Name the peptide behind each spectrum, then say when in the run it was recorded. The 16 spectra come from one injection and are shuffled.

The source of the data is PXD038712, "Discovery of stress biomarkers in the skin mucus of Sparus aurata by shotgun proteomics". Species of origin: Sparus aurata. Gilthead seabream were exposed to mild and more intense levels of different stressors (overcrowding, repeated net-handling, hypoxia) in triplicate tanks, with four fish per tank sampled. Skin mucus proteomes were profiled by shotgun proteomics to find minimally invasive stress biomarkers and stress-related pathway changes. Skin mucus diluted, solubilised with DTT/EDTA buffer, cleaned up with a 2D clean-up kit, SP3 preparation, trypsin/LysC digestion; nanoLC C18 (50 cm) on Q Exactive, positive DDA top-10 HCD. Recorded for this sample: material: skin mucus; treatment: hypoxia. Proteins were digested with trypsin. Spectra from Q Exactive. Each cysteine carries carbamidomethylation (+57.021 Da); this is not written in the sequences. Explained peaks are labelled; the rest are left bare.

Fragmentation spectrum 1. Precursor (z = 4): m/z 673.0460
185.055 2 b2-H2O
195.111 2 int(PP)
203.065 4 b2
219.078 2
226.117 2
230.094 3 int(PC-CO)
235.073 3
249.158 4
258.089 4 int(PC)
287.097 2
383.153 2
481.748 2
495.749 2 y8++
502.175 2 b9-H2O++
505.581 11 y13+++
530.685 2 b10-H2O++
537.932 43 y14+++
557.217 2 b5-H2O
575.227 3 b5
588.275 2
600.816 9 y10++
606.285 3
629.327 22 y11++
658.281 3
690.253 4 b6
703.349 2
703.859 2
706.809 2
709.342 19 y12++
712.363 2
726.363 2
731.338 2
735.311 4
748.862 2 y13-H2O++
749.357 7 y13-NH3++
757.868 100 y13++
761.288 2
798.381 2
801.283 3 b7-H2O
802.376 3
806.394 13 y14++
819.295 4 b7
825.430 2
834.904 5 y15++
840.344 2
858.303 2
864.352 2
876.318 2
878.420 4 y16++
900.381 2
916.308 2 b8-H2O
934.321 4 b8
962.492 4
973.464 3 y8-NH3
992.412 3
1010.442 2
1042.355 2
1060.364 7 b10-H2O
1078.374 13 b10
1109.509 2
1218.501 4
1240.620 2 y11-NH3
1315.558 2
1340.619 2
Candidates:
  DSDKEDEDSGPPCGPISTNERVER (0.99)
RT: 38.2 min

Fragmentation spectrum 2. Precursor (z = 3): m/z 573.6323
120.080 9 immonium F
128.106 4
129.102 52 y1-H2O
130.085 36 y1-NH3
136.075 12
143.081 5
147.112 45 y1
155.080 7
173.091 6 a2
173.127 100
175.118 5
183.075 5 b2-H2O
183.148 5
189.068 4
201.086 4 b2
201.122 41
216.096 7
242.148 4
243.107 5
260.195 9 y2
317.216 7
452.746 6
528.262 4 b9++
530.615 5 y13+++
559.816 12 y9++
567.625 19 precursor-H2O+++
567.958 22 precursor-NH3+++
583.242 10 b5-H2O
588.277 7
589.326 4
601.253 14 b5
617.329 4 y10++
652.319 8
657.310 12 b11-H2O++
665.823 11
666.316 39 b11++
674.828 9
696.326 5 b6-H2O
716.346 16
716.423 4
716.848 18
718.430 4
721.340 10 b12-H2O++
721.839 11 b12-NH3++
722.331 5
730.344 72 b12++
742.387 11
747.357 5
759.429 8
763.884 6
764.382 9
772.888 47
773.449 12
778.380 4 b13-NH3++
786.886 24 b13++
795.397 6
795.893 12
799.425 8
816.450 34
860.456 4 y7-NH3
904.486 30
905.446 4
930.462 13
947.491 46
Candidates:
  EAERDLQGRFEQLK (0.99)
RT: 56.0 min

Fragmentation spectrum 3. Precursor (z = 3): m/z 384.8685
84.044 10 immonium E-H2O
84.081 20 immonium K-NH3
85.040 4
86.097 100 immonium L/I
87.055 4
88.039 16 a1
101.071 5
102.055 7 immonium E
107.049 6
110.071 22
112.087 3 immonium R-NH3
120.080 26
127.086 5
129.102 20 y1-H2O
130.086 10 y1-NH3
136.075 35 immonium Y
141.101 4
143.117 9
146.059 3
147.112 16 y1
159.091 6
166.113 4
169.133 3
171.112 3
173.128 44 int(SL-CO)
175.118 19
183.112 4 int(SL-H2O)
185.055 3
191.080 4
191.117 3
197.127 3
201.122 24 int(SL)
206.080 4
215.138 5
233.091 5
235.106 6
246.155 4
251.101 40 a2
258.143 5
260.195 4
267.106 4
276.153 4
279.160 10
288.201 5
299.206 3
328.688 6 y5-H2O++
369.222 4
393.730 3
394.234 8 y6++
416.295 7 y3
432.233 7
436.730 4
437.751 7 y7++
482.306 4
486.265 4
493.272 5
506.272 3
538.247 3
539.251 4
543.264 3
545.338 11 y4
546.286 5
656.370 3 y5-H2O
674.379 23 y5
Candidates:
  DYSLEEIRK (0.98)
RT: 47.0 min

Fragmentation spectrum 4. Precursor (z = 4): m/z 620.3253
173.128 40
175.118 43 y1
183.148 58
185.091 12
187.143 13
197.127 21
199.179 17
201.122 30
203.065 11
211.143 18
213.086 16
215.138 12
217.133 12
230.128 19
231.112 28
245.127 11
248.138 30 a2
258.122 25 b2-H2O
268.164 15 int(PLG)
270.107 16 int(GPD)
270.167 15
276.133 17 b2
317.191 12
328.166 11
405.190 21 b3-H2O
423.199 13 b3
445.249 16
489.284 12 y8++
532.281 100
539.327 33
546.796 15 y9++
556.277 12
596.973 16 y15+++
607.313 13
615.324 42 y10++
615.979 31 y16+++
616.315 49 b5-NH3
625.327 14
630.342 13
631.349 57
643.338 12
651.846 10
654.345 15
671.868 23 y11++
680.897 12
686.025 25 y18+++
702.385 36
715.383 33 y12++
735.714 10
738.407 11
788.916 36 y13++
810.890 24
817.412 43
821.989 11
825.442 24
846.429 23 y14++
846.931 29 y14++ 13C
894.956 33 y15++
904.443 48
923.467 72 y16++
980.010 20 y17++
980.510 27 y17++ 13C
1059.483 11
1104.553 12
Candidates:
  QFFPLGPDFSLHDRPQPQPVR (0.99)
Another precursor seems to contribute: TGLGGGSLLSLSDAVSQAAR, 3+, precursor 620.67. Ions: y3 317.19, y4 445.25, y5 532.28, y6 631.35, b8 643.34, y7 702.39, y8 817.41, y9 904.44, y11 1104.55
RT: 135.2 min

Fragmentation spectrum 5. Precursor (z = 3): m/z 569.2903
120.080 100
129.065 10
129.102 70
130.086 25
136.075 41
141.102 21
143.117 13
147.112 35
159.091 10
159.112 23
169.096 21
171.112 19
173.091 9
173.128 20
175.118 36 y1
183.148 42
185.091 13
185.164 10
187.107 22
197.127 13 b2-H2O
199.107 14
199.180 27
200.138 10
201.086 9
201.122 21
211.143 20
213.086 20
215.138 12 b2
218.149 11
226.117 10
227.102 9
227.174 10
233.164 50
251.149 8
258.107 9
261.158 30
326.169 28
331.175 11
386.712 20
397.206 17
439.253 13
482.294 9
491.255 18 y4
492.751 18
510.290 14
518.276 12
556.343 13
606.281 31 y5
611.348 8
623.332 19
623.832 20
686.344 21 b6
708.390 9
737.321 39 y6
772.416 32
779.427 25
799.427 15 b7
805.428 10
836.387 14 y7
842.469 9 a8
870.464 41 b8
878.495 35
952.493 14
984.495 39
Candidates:
  TIRDEALAVMDQSTR (0.99)
Another precursor seems to contribute: APLDIPIPDPAKEEAK, 3+, precursor 568.65. Ions: y1 147.11, b2 169.10, y2 218.15, b4 397.21, b5 510.29, y7 772.42, y9 984.50
RT: 95.7 min

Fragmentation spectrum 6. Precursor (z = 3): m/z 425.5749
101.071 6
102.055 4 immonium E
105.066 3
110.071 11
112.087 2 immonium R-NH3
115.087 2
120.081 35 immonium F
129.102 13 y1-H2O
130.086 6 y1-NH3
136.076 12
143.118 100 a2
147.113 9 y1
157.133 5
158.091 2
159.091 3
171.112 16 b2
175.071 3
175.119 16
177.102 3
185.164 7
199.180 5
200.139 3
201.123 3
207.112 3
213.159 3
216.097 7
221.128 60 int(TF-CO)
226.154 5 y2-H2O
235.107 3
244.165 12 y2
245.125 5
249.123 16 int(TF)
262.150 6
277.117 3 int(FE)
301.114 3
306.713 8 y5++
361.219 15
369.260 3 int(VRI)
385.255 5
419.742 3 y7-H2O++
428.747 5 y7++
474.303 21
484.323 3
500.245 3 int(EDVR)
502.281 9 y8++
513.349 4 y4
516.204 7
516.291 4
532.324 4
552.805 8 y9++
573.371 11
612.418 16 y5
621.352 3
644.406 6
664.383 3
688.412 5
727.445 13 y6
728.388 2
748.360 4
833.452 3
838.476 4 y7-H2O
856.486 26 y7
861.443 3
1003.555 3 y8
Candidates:
  GITFEDVRIPK (0.99)
RT: 81.9 min

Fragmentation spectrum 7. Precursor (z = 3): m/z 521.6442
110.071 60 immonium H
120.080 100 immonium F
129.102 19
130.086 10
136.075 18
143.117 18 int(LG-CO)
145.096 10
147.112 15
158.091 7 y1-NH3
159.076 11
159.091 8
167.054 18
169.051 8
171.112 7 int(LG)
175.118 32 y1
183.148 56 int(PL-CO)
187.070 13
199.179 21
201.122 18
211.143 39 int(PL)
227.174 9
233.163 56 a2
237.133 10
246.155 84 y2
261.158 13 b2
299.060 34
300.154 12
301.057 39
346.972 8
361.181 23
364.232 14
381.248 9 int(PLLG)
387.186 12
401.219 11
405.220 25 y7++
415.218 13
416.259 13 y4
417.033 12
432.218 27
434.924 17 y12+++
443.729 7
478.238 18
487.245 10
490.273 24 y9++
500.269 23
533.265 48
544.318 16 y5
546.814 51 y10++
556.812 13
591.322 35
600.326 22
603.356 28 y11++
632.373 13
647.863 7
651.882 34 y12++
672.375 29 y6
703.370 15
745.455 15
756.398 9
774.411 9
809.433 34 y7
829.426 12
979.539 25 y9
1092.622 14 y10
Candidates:
  IFPLLGLHQQGLAR (0.99)
Another precursor seems to contribute: ILHVDNHIGISIAGLTADAR, 4+, precursor 522.29. Ions: b2 227.17, y3 361.18, b3 364.23, y4 432.22, y5 533.27, y7 703.37, y8 774.41, b7 829.43
RT: 135.6 min

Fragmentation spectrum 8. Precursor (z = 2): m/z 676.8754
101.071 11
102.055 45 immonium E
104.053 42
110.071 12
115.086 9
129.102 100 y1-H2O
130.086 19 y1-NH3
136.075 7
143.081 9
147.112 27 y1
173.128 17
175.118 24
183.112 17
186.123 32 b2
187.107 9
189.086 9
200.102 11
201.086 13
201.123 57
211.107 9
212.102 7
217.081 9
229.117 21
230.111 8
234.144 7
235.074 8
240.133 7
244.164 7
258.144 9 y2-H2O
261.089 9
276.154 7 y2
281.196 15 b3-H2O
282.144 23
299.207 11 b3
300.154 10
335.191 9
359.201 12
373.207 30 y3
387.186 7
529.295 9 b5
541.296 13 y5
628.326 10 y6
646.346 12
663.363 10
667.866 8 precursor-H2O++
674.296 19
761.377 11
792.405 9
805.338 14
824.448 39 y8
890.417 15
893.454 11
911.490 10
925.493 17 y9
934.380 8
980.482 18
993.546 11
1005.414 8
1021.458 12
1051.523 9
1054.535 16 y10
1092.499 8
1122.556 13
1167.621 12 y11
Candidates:
  GKLETPVSPAPEK (0.99)
Another precursor seems to contribute: EVAASTESLQTSK, 2+, precursor 675.84. Ions: b2 229.12, y2 234.14, b3 300.15, y3 335.19, y6 663.36, y7 792.41, y8 893.45, y9 980.48, y10 1051.52, y11 1122.56
RT: 27.3 min

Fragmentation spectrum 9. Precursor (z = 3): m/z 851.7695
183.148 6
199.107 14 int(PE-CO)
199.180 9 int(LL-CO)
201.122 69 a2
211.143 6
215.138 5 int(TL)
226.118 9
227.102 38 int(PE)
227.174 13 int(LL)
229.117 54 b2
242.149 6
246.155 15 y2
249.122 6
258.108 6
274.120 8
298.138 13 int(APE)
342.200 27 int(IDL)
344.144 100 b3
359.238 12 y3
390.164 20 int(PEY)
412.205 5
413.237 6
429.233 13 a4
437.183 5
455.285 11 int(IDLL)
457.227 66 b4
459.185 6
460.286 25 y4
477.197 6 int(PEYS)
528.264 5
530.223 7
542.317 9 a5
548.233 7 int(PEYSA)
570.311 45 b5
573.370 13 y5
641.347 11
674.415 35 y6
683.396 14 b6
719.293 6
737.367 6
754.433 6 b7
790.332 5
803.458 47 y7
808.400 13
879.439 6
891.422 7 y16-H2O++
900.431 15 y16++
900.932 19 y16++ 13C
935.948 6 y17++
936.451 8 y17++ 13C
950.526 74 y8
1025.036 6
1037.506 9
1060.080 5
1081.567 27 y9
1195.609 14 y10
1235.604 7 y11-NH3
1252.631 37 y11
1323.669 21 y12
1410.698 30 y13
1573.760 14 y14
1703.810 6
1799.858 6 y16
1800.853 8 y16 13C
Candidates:
  DIDLLIAPEYSAGNMFETLTLAR (0.99)
RT: 151.9 min

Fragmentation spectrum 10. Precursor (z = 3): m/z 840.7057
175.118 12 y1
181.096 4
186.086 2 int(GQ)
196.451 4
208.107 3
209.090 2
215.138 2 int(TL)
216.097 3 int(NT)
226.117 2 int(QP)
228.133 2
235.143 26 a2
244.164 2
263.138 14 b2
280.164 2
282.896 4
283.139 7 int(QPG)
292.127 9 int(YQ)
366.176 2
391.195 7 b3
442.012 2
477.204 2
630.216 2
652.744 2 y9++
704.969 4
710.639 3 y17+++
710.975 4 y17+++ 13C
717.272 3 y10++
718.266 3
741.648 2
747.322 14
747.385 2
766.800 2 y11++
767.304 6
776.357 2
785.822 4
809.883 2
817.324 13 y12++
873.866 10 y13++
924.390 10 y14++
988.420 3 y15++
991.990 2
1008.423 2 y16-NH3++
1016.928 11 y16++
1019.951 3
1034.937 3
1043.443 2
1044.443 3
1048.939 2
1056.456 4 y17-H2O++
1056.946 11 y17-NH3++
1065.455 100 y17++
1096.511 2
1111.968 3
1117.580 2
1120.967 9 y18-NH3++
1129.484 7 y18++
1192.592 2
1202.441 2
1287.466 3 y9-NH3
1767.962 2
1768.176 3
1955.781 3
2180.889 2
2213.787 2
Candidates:
  VYQPGQTLTVECNTCYCRDR (0.99)
RT: 61.7 min

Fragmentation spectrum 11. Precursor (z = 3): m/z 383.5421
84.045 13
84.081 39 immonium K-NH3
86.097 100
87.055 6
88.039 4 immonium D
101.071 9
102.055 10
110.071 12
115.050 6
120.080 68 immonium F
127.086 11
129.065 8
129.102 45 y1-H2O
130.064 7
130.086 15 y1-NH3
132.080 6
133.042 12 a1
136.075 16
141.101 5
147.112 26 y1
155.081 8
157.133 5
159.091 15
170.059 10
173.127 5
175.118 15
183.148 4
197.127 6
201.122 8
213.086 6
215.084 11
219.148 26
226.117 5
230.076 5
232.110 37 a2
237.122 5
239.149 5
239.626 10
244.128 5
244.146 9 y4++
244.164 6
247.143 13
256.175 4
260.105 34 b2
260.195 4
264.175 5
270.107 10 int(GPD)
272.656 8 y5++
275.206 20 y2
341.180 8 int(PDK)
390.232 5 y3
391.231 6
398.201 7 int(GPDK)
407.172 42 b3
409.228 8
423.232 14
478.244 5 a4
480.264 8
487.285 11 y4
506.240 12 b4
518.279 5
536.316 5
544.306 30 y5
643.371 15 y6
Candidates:
  CVFVVGPDKK (0.99)
RT: 38.4 min

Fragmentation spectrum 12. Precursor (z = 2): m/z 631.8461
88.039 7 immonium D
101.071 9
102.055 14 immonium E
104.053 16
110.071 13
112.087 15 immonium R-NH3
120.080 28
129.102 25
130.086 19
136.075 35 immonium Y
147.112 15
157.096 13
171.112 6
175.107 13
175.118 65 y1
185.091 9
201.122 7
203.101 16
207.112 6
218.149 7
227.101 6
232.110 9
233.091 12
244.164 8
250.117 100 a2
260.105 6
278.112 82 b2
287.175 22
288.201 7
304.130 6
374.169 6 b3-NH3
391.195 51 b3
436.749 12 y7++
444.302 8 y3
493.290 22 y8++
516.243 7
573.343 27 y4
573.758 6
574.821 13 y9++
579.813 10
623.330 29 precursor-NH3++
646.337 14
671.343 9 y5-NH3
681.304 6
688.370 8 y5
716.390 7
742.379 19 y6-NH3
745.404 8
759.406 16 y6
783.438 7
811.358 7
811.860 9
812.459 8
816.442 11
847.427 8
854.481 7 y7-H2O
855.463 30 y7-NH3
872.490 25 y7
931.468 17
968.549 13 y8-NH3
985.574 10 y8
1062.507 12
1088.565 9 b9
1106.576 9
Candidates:
  NYILADELRR (0.99)
Another precursor seems to contribute: TTMDAVAEEVAK, 2+, precursor 632.81. Ions: y1 147.11, b2 203.10, y2 218.15, y6 646.34, y7 745.40, y8 816.44, y9 931.47, y10 1062.51
RT: 65.2 min

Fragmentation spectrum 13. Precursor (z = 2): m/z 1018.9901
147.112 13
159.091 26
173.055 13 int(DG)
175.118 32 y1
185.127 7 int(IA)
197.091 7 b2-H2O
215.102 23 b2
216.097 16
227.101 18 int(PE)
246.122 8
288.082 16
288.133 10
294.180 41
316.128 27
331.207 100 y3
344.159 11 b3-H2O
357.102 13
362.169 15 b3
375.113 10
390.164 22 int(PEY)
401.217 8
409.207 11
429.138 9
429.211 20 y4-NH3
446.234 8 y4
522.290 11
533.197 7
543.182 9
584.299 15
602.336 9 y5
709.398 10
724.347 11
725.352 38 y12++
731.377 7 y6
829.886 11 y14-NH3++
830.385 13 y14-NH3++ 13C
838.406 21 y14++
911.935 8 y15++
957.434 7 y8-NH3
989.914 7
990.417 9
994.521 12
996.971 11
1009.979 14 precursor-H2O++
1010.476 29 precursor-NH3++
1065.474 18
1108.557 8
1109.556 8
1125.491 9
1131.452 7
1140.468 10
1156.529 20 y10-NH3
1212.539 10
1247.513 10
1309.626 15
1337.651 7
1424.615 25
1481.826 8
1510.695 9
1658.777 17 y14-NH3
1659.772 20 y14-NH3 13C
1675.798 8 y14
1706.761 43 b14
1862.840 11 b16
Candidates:
  [+42.0106]-ATFPEYIAQNEERDGVR (0.99)
RT: 111.4 min

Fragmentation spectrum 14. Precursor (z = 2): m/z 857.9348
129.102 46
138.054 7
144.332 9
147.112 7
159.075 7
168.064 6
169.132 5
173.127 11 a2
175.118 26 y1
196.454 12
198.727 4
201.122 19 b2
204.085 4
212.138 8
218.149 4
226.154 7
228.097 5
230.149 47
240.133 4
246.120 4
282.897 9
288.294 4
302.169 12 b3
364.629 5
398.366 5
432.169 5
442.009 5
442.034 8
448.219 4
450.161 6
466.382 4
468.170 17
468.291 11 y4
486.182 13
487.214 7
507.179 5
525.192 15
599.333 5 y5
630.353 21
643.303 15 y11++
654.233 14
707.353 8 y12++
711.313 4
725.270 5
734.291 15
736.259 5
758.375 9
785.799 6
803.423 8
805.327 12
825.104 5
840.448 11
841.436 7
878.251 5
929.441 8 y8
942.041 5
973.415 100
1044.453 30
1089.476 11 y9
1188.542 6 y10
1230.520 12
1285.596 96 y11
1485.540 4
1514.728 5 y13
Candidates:
  TVTKPVCENSMPPVR (0.99)
RT: 33.7 min

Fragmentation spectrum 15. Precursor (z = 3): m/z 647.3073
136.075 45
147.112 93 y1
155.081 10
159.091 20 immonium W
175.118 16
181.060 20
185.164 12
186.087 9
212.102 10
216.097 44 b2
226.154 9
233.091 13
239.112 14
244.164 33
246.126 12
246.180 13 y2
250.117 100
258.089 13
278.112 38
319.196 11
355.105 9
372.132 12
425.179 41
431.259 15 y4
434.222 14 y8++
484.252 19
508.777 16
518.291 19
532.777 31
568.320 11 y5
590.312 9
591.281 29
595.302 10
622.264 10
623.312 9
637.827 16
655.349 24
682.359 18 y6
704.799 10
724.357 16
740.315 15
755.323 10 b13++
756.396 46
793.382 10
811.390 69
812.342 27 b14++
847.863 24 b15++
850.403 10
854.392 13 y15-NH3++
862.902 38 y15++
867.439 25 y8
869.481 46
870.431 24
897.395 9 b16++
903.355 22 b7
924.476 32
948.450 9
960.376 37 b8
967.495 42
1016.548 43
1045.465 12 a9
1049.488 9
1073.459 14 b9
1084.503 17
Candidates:
  SQWDRDDGLGQNHNAVK (0.99)
Another precursor seems to contribute: NYFLTHAQTAK, 2+, precursor 647.33. Ions: b2 278.11, y3 319.20, b3 425.18, y5 518.29, y6 655.35, y7 756.40, y8 869.48, y9 1016.55
RT: 39.9 min

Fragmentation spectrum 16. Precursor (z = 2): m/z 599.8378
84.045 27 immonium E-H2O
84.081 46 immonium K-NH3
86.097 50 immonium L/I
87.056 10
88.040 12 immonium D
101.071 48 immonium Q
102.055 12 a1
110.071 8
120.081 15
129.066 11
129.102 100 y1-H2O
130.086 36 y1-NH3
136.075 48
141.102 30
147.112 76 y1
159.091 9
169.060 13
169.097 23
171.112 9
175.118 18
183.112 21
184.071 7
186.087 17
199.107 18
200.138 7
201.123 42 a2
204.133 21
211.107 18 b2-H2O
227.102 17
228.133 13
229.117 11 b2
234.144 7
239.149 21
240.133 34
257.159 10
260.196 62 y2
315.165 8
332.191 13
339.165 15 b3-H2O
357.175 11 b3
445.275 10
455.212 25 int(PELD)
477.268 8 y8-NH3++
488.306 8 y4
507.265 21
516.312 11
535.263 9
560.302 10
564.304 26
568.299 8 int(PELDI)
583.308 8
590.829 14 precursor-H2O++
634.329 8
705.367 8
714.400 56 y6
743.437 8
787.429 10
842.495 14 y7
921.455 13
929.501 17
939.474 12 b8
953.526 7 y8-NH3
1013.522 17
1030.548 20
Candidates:
  EVQKPELDIK (0.99)
RT: 35.2 min